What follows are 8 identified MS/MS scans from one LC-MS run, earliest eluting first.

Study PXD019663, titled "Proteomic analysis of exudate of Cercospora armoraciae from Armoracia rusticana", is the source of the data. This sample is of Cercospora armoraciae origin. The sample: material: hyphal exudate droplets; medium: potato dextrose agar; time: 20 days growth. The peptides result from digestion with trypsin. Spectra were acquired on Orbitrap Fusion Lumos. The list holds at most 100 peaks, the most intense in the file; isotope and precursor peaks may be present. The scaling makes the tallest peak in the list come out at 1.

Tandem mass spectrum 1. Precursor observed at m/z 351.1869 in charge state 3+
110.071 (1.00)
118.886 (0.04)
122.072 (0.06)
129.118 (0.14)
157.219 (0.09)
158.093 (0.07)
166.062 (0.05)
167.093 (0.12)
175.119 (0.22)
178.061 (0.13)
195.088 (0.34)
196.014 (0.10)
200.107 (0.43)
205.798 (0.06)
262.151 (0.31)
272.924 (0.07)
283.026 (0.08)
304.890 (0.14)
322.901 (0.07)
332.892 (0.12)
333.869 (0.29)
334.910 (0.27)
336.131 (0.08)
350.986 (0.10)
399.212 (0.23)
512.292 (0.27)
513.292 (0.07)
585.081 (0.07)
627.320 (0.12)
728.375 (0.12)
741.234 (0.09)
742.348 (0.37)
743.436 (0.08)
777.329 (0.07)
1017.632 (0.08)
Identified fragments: 110.071 [imm. H], 200.107 [y3++], 195.088 [internal-GH], 262.151 [y2], 512.292 [y4], 399.212 [y3], 175.119 [y1], 627.320 [y5], 728.375 [y6], 167.093 [internal-GH-CO], 513.292 [y4 isotope], 158.093 [y1-NH3]
Hits:
1) KGHTDIHSR picked at isotope +1: 99%

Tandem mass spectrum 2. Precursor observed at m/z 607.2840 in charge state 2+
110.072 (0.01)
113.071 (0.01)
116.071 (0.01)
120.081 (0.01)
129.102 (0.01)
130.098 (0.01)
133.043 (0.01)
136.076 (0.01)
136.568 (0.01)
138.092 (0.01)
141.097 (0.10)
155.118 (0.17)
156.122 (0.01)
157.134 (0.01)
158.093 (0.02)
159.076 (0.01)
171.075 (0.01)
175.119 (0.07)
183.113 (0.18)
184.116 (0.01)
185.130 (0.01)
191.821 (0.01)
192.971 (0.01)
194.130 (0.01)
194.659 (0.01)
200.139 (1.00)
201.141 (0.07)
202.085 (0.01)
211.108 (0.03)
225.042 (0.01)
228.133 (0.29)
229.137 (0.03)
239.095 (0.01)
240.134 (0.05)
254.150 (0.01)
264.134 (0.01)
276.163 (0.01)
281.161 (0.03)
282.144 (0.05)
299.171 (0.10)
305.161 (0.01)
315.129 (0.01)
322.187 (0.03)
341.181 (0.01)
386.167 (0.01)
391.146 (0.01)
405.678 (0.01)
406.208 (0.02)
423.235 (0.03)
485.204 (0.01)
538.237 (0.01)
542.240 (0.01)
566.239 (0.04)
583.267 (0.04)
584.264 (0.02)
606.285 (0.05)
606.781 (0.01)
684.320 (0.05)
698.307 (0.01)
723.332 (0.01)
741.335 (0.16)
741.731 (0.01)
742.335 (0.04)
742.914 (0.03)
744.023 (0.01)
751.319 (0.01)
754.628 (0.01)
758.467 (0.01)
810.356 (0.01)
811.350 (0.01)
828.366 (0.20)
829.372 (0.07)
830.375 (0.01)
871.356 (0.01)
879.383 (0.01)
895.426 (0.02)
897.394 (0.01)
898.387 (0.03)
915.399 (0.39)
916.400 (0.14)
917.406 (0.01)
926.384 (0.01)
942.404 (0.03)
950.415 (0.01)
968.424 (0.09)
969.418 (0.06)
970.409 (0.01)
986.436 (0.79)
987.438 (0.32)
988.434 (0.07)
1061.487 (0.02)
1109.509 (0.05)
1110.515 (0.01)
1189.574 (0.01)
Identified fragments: 200.139 [a2], 986.436 [y9], 915.399 [y8], 987.438 [y9 isotope], 228.133 [b2], 828.366 [y7], 741.335 [y6], 916.400 [y8 isotope], 299.171 [b3], 968.424 [y9-H2O], 201.141 [a2 isotope], 175.119 [y1], 829.372 [y7 isotope], 988.434 [y9 2nd isotope], 969.418 [y9-H2O isotope], 282.144 [b3-NH3], 583.267 [y4], 742.335 [y6 isotope], 566.239 [y4-NH3], 211.108 [b2-NH3], 281.161 [b3-H2O], 322.187 [y2], 423.235 [y3], 229.137 [b2 isotope], 406.208 [y3-NH3], 158.093 [y1-NH3], 917.406 [y8 2nd isotope], 897.394 [y8-H2O], 120.081 [imm. F], 159.076 [internal-AS], 485.204 [y9-NH3++], 405.678 [y7-H2O++], 830.375 [y7 2nd isotope], 810.356 [y7-H2O], 157.134 [internal-IA-CO], 305.161 [y2-NH3], 133.043 [imm. C(cam)], 185.130 [internal-IA]
Hits:
1) NIASSGTC[+57.0215]TFR: 99%
Specificity: one end was not made by the enzyme

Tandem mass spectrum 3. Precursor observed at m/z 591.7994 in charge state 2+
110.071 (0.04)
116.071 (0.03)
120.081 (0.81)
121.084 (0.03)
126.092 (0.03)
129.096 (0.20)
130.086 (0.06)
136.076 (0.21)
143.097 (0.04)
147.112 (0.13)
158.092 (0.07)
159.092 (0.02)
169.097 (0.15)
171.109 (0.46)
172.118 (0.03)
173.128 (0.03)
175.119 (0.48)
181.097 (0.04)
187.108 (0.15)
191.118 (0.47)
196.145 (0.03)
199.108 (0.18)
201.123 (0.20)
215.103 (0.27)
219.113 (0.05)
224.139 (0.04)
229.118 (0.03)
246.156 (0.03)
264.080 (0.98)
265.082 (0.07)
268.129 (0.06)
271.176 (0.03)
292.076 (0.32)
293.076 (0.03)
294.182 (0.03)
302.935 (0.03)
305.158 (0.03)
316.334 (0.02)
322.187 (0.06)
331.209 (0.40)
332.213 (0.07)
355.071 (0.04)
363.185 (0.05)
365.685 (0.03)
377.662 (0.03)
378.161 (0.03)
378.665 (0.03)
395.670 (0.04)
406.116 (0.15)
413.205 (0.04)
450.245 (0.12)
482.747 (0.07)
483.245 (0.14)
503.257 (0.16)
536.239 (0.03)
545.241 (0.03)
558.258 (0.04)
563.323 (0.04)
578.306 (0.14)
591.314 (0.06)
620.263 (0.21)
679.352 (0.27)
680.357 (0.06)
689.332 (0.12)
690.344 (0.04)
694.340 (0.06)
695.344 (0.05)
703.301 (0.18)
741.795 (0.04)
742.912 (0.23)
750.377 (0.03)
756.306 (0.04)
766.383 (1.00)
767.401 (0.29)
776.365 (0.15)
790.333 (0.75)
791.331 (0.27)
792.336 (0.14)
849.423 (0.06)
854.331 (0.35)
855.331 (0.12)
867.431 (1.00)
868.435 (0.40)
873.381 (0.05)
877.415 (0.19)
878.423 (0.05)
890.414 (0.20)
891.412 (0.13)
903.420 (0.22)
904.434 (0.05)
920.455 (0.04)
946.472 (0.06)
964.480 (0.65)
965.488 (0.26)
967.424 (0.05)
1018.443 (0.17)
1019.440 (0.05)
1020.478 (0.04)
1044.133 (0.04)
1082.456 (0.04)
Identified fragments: 766.383 [y6], 867.431 [y7], 120.081 [imm. F], 964.480 [y8], 175.119 [y1], 191.118 [a2], 868.435 [y7 isotope], 679.352 [y5], 965.488 [y8 isotope], 578.306 [y4], 450.245 [y3], 158.092 [y1-NH3], 482.747 [y8++], 680.357 [y5 isotope], 946.472 [y8-H2O], 849.423 [y7-H2O], 322.187 [y2], 219.113 [b2], 121.084 [imm. F isotope], 305.158 [y2-NH3]
Hits:
1) AFPTSTQQFR: 99%
Specificity: one end was not made by the enzyme

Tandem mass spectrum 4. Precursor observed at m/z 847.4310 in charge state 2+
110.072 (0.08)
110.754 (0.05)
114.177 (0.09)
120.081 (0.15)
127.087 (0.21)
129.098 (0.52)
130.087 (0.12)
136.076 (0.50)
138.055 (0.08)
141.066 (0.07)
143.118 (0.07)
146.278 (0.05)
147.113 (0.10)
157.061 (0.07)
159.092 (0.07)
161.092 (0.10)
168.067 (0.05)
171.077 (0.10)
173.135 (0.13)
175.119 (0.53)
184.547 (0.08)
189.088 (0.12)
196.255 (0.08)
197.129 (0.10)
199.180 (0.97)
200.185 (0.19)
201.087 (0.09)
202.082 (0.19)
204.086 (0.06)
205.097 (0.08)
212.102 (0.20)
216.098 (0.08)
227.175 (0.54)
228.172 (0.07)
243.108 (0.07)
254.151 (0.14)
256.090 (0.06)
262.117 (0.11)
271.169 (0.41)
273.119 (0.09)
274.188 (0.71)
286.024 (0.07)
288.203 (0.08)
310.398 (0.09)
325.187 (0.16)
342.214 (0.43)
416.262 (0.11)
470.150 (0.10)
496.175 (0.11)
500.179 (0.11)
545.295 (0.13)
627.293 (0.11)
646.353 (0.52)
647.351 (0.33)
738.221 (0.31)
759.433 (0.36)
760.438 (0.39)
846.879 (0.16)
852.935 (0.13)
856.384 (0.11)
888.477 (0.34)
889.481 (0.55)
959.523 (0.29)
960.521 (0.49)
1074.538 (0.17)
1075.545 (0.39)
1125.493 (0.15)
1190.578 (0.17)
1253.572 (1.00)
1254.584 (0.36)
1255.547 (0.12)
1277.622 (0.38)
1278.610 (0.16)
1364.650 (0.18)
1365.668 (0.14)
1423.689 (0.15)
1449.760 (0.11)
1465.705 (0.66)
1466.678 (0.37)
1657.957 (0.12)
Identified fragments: 199.180 [a2], 889.481 [y7 isotope], 227.175 [b2], 175.119 [y1], 646.353 [y5], 960.521 [y8 isotope], 760.438 [y6 isotope], 1075.545 [y9 isotope], 759.433 [y6], 888.477 [y7], 647.351 [y5 isotope], 959.523 [y8], 200.185 [a2 isotope], 1074.538 [y9], 545.295 [y4], 416.262 [y3], 288.203 [y2]
Hits:
1) ILTSSDDAEITEQLR picked at isotope +3: 99%

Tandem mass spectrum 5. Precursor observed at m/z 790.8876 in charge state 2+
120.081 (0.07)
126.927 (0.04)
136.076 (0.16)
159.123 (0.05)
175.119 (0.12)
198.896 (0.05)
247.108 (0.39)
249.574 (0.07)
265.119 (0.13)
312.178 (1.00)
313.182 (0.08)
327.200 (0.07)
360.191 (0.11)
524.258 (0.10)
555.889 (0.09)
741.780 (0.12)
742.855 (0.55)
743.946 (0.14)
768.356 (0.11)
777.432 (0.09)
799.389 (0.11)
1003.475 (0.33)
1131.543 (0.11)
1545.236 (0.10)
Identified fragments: 312.178 [y2], 247.108 [b2-H2O], 1003.475 [y9], 136.076 [imm. Y], 265.119 [b2], 175.119 [y1], 1131.543 [y10], 799.389 [y7], 360.191 [b3-H2O], 524.258 [y4], 313.182 [y2 isotope], 120.081 [imm. F]
Hits:
1) YTLAQGFGAFPDHR picked at isotope +1: 99%

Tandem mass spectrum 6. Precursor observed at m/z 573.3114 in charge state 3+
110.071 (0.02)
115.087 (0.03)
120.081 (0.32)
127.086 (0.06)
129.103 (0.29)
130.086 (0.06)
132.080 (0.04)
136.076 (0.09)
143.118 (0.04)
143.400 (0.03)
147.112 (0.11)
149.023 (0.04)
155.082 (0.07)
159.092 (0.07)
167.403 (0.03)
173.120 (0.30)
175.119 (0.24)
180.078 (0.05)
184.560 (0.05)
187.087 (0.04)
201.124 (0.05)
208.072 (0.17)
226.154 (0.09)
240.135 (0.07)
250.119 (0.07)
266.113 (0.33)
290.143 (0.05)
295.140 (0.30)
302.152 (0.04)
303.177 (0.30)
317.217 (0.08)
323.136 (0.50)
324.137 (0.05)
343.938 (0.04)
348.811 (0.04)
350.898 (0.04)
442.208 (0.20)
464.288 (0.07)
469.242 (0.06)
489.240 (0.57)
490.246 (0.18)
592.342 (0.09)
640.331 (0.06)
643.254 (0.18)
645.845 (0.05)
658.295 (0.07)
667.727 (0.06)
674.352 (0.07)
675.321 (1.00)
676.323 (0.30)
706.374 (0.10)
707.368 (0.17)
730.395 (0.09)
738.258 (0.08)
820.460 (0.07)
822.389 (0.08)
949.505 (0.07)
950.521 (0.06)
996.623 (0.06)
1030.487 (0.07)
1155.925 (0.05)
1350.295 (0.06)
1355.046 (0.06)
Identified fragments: 120.081 [imm. F], 129.103 [y1-H2O], 707.368 [y6], 147.112 [y1], 730.395 [y13++], 592.342 [y5], 317.217 [y3], 464.288 [y4], 240.135 [b3-H2O], 949.505 [y8], 820.460 [y7], 130.086 [y1-NH3], 201.124 [b2]
Hits:
1) LSGIGPKDELDQFGIK picked at isotope +1: 99%

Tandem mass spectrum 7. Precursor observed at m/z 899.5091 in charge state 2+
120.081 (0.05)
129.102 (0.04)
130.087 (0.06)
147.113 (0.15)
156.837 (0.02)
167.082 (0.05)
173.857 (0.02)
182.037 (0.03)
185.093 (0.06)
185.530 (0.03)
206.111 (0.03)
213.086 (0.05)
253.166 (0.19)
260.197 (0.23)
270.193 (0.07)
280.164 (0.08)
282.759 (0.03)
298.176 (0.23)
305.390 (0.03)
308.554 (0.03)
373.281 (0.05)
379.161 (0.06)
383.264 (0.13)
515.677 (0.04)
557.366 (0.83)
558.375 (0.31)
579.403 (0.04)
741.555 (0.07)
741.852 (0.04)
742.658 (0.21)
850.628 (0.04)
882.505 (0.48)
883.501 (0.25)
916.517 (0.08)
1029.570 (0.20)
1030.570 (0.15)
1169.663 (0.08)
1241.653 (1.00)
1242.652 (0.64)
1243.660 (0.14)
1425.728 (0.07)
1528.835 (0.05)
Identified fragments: 1241.653 [b11], 557.366 [y5], 1242.652 [b11 isotope], 882.505 [b8], 883.501 [b8 isotope], 298.176 [internal-PSI], 260.197 [y2], 1029.570 [b9], 253.166 [b2-NH3], 147.113 [y1], 1030.570 [b9 isotope], 1243.660 [b11 2nd isotope], 280.164 [internal-PSI-H2O], 916.517 [y8], 270.193 [b2], 1425.728 [b13], 185.093 [internal-PS], 130.087 [y1-NH3], 167.082 [internal-PS-H2O], 213.086 [internal-PD], 1528.835 [y14], 373.281 [y3], 120.081 [imm. F], 579.403 [b5], 129.102 [y1-H2O]
Hits:
1) LRPVISTDFPDPSIIK: 99%
Specificity: one end was not made by the enzyme

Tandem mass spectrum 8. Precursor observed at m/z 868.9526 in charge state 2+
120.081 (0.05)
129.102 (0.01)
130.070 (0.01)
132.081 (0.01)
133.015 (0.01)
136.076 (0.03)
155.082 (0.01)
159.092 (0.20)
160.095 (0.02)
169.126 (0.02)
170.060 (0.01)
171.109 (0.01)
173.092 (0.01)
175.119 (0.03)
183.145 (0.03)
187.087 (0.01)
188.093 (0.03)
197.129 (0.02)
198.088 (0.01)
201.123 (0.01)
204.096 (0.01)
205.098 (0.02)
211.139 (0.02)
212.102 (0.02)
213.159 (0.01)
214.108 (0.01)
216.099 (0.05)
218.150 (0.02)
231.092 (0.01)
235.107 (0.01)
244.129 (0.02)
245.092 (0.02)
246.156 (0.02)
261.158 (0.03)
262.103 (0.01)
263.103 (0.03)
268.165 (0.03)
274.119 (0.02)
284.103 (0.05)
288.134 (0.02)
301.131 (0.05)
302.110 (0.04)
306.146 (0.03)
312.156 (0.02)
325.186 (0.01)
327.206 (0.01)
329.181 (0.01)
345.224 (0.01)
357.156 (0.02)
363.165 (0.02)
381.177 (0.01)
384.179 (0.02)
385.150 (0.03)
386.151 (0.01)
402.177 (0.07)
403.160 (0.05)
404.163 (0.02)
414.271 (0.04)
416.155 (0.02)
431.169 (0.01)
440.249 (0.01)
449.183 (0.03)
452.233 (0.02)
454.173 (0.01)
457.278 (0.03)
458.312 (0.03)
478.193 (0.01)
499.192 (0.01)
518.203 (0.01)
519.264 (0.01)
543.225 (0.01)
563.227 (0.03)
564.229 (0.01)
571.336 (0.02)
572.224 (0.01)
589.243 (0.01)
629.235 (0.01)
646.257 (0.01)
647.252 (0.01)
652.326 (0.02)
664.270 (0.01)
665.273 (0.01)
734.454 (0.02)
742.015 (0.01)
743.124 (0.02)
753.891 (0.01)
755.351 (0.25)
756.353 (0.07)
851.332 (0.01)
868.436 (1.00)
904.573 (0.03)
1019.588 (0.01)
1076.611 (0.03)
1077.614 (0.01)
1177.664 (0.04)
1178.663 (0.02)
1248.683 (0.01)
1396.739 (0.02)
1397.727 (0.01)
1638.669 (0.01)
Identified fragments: 1177.664 [y11], 1076.611 [y10], 136.076 [imm. Y], 904.573 [y8], 458.312 [y4], 175.119 [y1], 246.156 [y2], 1178.663 [y11 isotope], 312.156 [b3-NH3], 734.454 [y6], 1077.614 [y10 isotope], 345.224 [y3], 329.181 [b3], 1019.588 [y9], 1248.683 [y12], 543.225 [b5-NH3]
Hits:
1) QVTC[+57.0215]ATGN[+0.9840]GLYILVAR: 90%